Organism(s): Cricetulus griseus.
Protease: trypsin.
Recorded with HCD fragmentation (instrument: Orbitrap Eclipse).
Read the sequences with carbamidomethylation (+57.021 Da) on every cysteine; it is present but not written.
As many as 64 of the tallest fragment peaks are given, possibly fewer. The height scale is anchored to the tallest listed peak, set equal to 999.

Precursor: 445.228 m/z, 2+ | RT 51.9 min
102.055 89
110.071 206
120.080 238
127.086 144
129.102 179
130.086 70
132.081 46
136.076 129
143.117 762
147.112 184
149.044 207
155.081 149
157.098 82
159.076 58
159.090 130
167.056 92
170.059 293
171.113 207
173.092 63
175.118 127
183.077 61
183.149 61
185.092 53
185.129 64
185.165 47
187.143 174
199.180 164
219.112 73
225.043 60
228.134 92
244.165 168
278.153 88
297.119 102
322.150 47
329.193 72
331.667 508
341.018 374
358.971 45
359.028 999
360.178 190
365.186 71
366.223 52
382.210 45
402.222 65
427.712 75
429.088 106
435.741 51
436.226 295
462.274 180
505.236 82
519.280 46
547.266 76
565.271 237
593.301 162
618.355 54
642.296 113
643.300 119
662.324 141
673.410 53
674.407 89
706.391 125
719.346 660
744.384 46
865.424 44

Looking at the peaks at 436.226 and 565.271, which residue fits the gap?
Peak-to-peak difference 129.045; matches glutamate (E), residue mass 129.043.

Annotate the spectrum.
{"102.055": "imm E", "120.080": "imm F", "143.117": "a2", "171.113": "b2", "175.118": "y1", "228.134": "b3", "331.667": "y5 2+", "360.178": "y6 2+", "436.226": "y3", "547.266": "y4-H2O", "565.271": "y4", "662.324": "y5", "719.346": "y6"}

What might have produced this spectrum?
#1 GLGPENFR (firm)